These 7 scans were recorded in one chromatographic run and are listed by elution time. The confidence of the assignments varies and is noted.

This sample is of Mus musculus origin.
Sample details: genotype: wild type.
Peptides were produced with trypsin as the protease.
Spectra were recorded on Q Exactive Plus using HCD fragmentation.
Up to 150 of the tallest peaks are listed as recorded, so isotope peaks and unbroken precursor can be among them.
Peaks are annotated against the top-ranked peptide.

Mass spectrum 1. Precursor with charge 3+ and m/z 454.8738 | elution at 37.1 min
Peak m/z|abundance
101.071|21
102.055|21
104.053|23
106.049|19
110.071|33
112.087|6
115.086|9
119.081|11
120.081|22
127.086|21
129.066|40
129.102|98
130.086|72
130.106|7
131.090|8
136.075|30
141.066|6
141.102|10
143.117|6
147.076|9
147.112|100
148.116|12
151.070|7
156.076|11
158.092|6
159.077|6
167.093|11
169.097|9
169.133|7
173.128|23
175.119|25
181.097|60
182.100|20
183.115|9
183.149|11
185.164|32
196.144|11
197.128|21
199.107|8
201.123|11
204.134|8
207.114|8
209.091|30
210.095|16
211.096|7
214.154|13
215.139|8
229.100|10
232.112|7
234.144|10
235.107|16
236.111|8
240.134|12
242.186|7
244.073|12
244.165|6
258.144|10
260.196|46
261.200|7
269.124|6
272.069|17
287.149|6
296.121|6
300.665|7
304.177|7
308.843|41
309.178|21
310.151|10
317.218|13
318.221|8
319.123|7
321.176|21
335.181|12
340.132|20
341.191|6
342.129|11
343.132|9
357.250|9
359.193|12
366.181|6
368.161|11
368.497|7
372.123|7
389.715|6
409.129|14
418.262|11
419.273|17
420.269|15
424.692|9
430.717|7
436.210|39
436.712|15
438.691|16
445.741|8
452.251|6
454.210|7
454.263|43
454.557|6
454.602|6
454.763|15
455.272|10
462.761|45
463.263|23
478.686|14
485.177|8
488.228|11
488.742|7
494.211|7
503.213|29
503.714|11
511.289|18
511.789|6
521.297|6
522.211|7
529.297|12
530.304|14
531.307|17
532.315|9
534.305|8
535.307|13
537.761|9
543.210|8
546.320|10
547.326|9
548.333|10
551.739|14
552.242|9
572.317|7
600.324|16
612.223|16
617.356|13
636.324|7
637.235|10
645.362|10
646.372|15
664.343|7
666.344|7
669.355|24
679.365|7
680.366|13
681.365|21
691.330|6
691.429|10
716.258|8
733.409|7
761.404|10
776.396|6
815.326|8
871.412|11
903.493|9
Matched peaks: y1 147.112; y2 260.196; y5 666.344; y6 2+ 430.717; y7 2+ 488.228; y8 2+ 537.761; y1-H2O 129.102; y1-NH3 130.086; y2-H2O 242.186; b2-NH3 272.069; b4-H2O 485.177; b5-H2O 2+ 340.132; b7-H2O 2+ 478.686; b8-H2O 2+ 543.210; a1 101.071; imm(E) 102.055; imm(H) 110.071; imm(Y) 136.075; y1-H2O isotope 130.106; y1-NH3 isotope 131.090; y1 isotope 148.116; y2 isotope 261.200
Putative peptide: QC[Carbamidomethyl]VDH[Carbamidomethyl]YNEIK, 0.70

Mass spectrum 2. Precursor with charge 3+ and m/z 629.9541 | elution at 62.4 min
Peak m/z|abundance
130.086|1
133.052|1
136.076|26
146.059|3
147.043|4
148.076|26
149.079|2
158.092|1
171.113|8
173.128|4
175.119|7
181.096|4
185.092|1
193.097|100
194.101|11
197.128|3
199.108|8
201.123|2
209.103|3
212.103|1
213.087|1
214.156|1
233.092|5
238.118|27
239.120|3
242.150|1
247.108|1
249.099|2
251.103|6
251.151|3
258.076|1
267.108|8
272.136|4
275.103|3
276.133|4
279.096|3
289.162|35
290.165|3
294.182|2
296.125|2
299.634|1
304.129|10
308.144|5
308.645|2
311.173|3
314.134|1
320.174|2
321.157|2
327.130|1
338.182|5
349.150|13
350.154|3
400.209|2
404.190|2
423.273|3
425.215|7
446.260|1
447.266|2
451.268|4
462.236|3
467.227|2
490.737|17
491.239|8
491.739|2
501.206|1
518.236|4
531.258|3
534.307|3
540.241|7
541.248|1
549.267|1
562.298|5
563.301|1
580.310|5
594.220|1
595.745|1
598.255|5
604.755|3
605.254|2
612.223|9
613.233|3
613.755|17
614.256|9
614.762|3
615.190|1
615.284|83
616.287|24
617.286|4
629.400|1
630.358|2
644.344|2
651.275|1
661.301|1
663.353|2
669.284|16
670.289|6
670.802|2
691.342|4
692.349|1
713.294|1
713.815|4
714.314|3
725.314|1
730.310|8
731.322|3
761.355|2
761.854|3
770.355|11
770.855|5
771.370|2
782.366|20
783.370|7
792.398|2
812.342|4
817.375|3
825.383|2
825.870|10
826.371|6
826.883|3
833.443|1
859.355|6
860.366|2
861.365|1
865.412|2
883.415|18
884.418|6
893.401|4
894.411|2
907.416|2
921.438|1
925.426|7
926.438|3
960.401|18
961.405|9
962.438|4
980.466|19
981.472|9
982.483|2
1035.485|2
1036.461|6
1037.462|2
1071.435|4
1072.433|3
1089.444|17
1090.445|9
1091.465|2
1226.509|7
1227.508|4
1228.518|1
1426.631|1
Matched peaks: y1 175.119; y2 289.162; y3 404.190; y4 518.236; y5 615.284; y5 2+ 308.144; y6 730.310; y7 859.355; y8 960.401; y9 1089.444; y10 1226.509; y10 2+ 613.755; y12 1426.631; y12 2+ 713.815; y13 2+ 770.355; b2 349.150; b3 462.236; b4 549.267; b6 2+ 400.209; y1-NH3 158.092; y2-NH3 272.136; y4-NH3 501.206; y5-NH3 598.255; y5-NH3 2+ 299.634; y9-H2O 1071.435; y10-H2O 2+ 604.755; y13-H2O 2+ 761.355; y14-H2O 2+ 825.383; y14-NH3 2+ 825.870; b4-H2O 531.258; b5-H2O 644.344; a1 193.097; a2 321.157; int(LS-CO) 173.128; int(DP-CO) 185.092; int(LS) 201.123; int(PN) 212.103; int(DP) 213.087; int(QL-CO) 214.156; int(QL) 242.150; int(HE-H2O) 249.099; int(IH) 251.151; int(HE) 267.108; int(SIH-H2O) 320.174; int(DPN) 327.130; int(SIH) 338.182; int(LSIH) 451.268; int(SIHE) 467.227; imm(Y) 136.076; a1 isotope 194.101; y2 isotope 290.165; y5 2+ isotope 308.645; b2 isotope 350.154; y10-H2O 2+ isotope 605.254; y10 2+ isotope 614.256; y10 2+ 2nd isotope 614.762; y5 isotope 616.287; y5 2nd isotope 617.286; y12 2+ isotope 714.314; y13-H2O 2+ isotope 761.854; y13 2+ isotope 770.855; y14-NH3 2+ isotope 826.371; y7 isotope 860.366; y7 2nd isotope 861.365; y8 isotope 961.405; y9-H2O isotope 1072.433; y9 isotope 1090.445; y10 isotope 1227.508; y10 2nd isotope 1228.518
Putative peptide: [Carbamidomethyl]-YQLSIHETEDPNDNR, 0.70

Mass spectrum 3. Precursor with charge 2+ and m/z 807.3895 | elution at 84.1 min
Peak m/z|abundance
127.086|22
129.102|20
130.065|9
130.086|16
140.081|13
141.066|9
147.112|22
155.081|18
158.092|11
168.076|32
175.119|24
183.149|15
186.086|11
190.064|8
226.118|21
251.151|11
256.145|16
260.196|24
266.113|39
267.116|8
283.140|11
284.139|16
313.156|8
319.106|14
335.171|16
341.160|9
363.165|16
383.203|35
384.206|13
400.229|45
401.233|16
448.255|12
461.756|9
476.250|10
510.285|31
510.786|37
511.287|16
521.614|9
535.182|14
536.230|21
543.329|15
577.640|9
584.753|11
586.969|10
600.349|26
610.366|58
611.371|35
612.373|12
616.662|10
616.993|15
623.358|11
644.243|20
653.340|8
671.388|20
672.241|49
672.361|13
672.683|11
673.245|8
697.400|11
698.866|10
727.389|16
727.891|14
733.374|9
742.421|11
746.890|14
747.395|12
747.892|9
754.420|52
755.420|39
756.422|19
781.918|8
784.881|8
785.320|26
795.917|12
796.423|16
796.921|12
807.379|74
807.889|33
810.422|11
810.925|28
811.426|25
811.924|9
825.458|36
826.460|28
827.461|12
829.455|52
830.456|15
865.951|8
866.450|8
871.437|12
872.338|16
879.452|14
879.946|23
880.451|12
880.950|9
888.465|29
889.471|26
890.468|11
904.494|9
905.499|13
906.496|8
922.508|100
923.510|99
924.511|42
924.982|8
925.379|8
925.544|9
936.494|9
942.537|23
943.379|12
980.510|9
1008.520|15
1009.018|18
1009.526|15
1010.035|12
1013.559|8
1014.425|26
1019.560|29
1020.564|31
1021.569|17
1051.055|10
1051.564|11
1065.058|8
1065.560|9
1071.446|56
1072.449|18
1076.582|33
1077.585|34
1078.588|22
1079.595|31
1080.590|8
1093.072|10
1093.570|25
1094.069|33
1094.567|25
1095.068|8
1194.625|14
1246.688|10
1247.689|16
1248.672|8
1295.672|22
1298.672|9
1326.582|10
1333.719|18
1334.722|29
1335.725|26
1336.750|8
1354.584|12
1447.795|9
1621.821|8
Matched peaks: y1 147.112; y2 260.196; y4 543.329; y5 600.349; y6 671.388; y7 742.421; y8 829.455; y9 942.537; y10 1079.595; y11 1194.625; y12 1295.672; y13 2+ 698.866; b2 319.106; b4 535.182; b5 672.241; b6 785.320; b8 943.379; b9 1014.425; b10 1071.446; b10 2+ 536.230; b11 2+ 584.753; b12 1354.584; y1-H2O 129.102; y1-NH3 130.086; b8-H2O 925.379; a1 190.064; a5 644.243; a12 1326.582; int(AGP) 226.118; int(GPW) 341.160; b5 isotope 673.245; y8 isotope 830.456; b10 isotope 1072.449; y10 isotope 1080.590
Putative peptide: [Carbamidomethyl]-C[Carbamidomethyl]TTDHISAAGPWLK, 0.75

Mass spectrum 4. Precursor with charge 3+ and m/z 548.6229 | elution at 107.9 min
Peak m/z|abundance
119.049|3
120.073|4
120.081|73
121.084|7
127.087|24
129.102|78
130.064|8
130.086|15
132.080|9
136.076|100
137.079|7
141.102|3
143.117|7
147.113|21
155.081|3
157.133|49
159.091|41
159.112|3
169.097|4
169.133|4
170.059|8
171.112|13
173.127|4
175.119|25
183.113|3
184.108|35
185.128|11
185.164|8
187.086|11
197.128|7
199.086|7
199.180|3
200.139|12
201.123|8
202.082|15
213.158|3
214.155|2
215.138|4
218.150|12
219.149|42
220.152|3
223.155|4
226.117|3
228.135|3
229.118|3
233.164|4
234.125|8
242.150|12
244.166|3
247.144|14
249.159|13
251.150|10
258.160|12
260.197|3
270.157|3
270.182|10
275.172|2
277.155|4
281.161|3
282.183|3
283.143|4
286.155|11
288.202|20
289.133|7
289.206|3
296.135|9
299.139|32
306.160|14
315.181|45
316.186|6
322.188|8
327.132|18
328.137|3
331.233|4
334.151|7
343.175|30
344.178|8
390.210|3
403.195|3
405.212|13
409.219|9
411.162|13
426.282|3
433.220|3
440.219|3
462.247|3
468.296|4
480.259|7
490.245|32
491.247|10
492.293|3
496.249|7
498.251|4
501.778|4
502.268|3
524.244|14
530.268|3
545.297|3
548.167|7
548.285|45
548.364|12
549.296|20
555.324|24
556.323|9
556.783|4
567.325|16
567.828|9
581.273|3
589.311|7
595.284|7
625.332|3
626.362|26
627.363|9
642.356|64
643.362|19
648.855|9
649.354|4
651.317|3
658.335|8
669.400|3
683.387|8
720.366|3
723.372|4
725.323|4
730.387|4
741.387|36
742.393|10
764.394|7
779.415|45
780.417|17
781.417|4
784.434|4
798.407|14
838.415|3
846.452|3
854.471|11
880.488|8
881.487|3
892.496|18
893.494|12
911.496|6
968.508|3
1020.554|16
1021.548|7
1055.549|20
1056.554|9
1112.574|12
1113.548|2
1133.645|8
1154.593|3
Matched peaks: y1 147.113; y2 218.150; y3 331.233; y4 468.296; y6 626.362; y7 741.387; y8 854.471; y9 968.508; y10 1055.549; b2 343.175; b3 490.245; b4 589.311; y1-NH3 130.086; y2-H2O 200.139; y2-NH3 201.123; y7-H2O 723.372; b5-H2O 658.335; a1 129.102; a2 315.181; a3 462.247; int(GTH) 296.135; int(HIA) 322.188; int(GTHI) 409.219; int(DGTH) 411.162; int(WFV) 433.220; imm(F) 120.081; imm(W) 159.091; imm(F) isotope 121.084; a2 isotope 316.186; b2 isotope 344.178; b3 isotope 491.247; y6 isotope 627.363; y7 isotope 742.393; y10 isotope 1056.554
Putative peptide: [Carbamidomethyl]-VWFVSNIDGTHIAK, 0.70

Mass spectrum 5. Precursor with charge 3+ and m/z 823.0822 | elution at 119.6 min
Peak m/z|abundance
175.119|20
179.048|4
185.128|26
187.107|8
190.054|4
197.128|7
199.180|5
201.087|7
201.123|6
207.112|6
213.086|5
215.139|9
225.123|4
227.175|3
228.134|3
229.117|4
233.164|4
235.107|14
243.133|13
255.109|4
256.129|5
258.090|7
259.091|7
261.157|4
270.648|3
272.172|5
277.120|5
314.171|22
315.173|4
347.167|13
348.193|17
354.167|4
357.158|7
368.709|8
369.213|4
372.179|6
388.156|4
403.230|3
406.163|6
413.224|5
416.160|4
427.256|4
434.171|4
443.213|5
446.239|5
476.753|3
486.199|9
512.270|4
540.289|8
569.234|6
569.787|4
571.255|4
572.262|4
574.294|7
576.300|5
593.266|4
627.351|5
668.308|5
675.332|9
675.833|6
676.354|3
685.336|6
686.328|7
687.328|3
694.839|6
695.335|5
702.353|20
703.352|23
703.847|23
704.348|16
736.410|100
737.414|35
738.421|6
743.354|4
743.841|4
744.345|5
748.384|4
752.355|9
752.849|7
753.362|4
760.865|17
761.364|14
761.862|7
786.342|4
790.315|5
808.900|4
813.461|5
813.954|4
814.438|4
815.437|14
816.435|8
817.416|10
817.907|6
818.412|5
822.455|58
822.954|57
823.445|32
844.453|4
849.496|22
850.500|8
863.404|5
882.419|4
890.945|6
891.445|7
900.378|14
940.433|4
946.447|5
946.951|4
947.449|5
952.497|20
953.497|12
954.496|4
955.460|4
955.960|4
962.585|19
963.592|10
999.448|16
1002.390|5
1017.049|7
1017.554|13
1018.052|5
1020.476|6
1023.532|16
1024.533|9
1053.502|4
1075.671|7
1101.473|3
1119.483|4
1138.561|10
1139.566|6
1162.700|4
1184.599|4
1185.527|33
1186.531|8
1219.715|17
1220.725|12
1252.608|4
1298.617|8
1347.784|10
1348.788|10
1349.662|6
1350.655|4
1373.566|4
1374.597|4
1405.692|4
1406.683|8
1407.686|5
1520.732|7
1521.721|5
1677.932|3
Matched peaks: y1 175.119; y3 403.230; y4 540.289; y4 2+ 270.648; y6 736.410; y6 2+ 368.709; y7 849.496; y8 962.585; y9 1075.671; y10 1162.700; y11 1219.715; y12 1347.784; y18 2+ 1017.049; b2 187.107; b4 434.171; b7 790.315; b10 1119.483; b3-H2O 256.129; b4-H2O 416.160; b9-H2O 1002.390; b10-H2O 1101.473; int(PC[Carbamidomethyl]V) 357.158; int(PC[Carbamidomethyl]VE) 486.199; y6 2+ isotope 369.213; y6 isotope 737.414; y6 2nd isotope 738.421; y7 isotope 850.500; y8 isotope 963.592; y18 2+ isotope 1017.554; y18 2+ 2nd isotope 1018.052; y11 isotope 1220.725; y12 isotope 1348.788
Putative peptide: VSSC[Carbamidomethyl]PC[Carbamidomethyl]VETVQGSLLIPVHVER via the M+1 peak, 0.80; else VSSC[Carbamidomethyl]PC[Carbamidomethyl]VETVQ[Deamidated]GSLLIPVHVER, 0.10
A deamidated peptide is hard to tell from a heavier isotope of the unmodified one.

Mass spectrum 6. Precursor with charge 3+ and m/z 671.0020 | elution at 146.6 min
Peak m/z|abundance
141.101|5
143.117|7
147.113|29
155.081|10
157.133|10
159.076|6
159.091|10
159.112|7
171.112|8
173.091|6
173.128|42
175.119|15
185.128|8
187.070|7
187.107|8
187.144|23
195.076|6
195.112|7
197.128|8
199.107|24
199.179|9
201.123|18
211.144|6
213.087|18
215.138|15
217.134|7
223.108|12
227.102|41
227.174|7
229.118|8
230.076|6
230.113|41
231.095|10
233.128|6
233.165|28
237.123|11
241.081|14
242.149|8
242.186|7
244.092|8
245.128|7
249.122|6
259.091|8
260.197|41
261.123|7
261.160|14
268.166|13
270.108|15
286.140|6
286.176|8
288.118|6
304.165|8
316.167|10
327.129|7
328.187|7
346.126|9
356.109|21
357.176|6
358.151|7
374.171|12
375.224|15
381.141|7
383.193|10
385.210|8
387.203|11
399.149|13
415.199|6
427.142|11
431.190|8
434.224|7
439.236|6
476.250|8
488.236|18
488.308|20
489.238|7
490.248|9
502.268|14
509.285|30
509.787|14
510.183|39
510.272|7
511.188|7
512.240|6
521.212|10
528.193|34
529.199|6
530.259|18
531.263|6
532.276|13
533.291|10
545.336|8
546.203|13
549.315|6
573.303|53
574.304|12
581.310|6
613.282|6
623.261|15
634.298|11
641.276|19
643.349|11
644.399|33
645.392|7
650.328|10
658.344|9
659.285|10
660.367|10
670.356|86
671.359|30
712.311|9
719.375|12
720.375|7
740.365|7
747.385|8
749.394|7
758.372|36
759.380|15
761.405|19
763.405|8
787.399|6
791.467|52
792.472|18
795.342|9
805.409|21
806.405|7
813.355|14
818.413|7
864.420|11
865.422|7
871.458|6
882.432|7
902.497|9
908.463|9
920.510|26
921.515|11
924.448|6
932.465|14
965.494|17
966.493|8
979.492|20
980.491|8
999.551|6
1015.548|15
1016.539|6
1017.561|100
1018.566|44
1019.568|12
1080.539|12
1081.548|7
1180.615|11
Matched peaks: y1 147.113; y2 260.197; y3 375.224; y4 488.308; y6 644.399; y7 791.467; y8 920.510; y9 1017.561; y9 2+ 509.285; y10 1180.615; b2 259.091; b5 546.203; b6 659.285; y2-H2O 242.186; y8-H2O 902.497; y9-H2O 999.551; y17-H2O 2+ 932.465; b2-H2O 241.081; b3-H2O 356.109; b4-H2O 427.142; b5-H2O 528.193; b6-H2O 641.276; b7-H2O 712.311; b8-H2O 813.355; a2 231.095; a3 346.126; int(ATI-H2O) 268.166; int(N[Deamidated]AT-H2O) 270.108; int(ATI) 286.176; int(N[Deamidated]AT) 288.118; int(FGV) 304.165; int(VLD) 328.187; int(PEF) 374.171; int(GVLD) 385.210; int(PEFG) 431.190; int(PEFGV) 530.259; int(PEFGVL) 643.349; y9 2+ isotope 509.787; b5-H2O isotope 529.199; int(PEFGV) isotope 531.263; y7 isotope 792.472; y8 isotope 921.515; y9 isotope 1018.566; y9 2nd isotope 1019.568
Putative peptide: EEN[Deamidated]ATIATYPEFGVLDLK, 0.90

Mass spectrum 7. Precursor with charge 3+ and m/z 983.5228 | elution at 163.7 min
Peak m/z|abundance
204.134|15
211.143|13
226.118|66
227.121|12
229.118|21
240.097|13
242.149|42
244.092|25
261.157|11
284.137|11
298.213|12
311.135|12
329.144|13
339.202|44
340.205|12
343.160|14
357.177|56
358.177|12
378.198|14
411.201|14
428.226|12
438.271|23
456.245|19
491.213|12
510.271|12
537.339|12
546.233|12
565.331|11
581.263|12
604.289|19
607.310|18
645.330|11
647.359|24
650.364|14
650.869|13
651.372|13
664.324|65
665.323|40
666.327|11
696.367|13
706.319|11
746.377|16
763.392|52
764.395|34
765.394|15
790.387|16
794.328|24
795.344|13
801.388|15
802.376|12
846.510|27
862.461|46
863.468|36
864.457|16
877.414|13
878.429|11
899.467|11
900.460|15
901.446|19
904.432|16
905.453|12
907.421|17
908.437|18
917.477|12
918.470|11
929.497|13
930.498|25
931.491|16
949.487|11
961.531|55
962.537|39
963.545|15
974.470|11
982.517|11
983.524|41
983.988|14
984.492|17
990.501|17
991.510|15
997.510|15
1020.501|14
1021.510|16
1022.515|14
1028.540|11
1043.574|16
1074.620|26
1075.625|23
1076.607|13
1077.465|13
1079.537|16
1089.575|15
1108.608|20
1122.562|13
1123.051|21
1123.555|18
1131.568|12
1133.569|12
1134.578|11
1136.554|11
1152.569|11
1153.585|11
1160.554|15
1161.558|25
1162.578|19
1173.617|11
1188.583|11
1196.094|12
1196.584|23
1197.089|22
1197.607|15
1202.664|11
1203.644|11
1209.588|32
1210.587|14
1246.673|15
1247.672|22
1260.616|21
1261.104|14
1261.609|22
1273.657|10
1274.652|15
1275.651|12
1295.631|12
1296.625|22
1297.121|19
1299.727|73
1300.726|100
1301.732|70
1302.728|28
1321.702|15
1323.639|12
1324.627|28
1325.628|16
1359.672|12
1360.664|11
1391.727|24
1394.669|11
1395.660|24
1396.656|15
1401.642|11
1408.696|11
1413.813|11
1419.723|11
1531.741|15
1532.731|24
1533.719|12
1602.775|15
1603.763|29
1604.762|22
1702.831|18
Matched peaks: y2 204.134; y4 378.198; y6 607.310; y7 664.324; y8 763.392; y9 862.461; y10 961.531; y11 1074.620; y12 1202.664; y13 1299.727; y13 2+ 650.364; y23 2+ 1173.617; b2 242.149; b3 357.177; b4 456.245; b8 917.477; b12 1295.631; b13 1408.696; y8-NH3 746.377; b7-NH3 801.388; b8-H2O 899.467; p 3+ 983.524; int(VVV) 298.213; int(QLP) 339.202; int(QDV) 343.160; int(PQIV) 438.271; int(PQIVV) 537.339; int(QLP) isotope 340.205; b3 isotope 358.177; y13 2+ isotope 650.869; y13 2+ 2nd isotope 651.372; y7 isotope 665.323; y7 2nd isotope 666.327; y8 isotope 764.395; y8 2nd isotope 765.394; y9 isotope 863.468; y10 isotope 962.537; y10 2nd isotope 963.545; y11 isotope 1075.625; y13 isotope 1300.726; y13 2nd isotope 1301.732; y13 3rd isotope 1302.728
Putative peptide: LQDVFNTVGADIIQLPQIVVVGTQSSGK and a sodium ion in place of a proton (+21.982 Da), position not fixed by the fragments, 0.90